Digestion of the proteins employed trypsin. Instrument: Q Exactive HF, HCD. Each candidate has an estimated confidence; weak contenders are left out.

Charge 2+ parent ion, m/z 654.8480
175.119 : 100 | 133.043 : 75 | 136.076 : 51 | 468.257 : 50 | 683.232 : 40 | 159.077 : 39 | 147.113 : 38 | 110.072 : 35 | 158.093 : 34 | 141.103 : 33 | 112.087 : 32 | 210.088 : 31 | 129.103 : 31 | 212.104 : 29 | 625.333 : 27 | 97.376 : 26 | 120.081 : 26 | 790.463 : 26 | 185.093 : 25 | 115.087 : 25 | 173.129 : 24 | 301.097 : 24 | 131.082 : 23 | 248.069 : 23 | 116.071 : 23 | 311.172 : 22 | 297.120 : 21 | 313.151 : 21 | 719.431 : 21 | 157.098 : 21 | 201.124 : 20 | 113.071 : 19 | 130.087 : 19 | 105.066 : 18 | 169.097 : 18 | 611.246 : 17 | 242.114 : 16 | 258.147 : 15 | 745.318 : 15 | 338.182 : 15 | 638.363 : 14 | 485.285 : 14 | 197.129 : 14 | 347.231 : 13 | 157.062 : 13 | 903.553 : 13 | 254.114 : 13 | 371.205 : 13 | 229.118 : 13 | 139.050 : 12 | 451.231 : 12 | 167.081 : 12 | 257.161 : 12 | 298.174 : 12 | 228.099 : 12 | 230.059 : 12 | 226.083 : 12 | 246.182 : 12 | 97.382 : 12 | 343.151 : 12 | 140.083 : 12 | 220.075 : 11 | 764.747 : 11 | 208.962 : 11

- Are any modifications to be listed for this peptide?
  Yes. The peptide carries the following: carbamidomethylation on C3.

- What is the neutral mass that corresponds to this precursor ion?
  1307.681 Da = 2 × (m/z − 1.00728).

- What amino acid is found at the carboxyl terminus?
  Lysine (K)

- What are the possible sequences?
  #1 ASC(cam)SLAGTTLTVK (near certain, 99%)

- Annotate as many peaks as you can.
    147.11 y1
  246.18 y2
  347.23 y3
  719.43 y7
  790.46 y8
  903.55 y9
  159.08 b2
  129.10 y1-H2O
  130.09 y1-NH3
  301.10 b3-H2O
  131.08 a2
  133.04 imm C(cam)

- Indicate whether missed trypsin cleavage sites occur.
  No site was missed.

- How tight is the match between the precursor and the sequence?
  Using the theoretical m/z of 654.8450, one obtains an error of +4.5 ppm.